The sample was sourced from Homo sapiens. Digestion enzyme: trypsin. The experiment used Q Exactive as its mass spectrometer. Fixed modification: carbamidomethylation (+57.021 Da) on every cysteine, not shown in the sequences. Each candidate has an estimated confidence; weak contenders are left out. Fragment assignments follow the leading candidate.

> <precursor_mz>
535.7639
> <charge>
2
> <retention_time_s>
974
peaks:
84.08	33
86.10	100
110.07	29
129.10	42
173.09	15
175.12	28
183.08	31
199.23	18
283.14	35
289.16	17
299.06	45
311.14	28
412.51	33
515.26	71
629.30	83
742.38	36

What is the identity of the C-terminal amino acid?
R (arginine).

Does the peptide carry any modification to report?
The answer is no.

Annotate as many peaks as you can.
imm. L/I at 86.10, a2 at 173.09, y1 at 175.12, b2-H2O at 183.08, y2 at 289.16, b4-H2O at 311.14, y4 at 515.26, y5 at 629.30, y6 at 742.38

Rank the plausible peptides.
EAGAINPENR (0.99)

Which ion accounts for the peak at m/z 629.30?
The ion y5 gives the peak at m/z 629.30; it corresponds to the last 5 residues (NPENR), charge 1+.

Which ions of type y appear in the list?
y1, y2, y4, y5 and y6.